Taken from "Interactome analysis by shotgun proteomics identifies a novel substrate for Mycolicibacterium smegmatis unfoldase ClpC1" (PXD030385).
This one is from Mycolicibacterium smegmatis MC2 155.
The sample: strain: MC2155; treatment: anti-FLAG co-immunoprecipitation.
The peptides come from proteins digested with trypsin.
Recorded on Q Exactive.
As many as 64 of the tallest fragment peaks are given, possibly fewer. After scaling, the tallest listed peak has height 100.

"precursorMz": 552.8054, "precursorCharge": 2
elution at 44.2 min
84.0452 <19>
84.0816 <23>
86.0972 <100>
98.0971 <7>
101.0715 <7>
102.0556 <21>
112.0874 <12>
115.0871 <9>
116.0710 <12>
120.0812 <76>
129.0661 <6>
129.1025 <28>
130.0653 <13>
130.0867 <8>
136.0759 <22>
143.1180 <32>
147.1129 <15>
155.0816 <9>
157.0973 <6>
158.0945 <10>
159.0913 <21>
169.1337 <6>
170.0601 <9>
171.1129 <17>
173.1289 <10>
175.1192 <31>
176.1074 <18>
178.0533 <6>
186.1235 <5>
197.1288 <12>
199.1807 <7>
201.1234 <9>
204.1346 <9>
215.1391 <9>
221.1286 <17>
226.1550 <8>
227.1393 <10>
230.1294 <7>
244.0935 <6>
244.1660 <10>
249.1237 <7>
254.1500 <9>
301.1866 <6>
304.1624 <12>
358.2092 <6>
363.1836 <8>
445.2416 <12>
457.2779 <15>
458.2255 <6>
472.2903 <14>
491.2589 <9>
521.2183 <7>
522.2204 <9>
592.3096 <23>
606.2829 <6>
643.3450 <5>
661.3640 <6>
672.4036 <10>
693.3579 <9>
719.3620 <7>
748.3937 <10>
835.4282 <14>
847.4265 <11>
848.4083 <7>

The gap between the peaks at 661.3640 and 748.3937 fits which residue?
Observed 87.0297, residue mass 87.0320, matched to serine (S).

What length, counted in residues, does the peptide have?
The peptide is 11 residues long.

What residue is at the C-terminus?
R = arginine.

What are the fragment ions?
Imm-Q-NH3 at 84.0452; Imm-L/I at 86.0972; Imm-Q at 101.0715; Imm-R-NH3 at 112.0874; a2 at 129.1025; b2 at 157.0973; y1-NH3 at 158.0945; y1 at 175.1192; y6 at 661.3640; y7 at 748.3937; y8 at 835.4282

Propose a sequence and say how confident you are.
VGLSSSALSQR - firm, 99%

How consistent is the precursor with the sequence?
Theoretical m/z 552.8040; mass error +2.5 ppm.

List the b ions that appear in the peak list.
b2.

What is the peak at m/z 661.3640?
The ion at m/z 661.3640 is y6, corresponding to the last 6 residues (SALSQR), charge 1+.

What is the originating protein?
ABC-type molybdenum transport system, ATPase component (MSMEG_1046, A0QRA5), residues 91 to 101.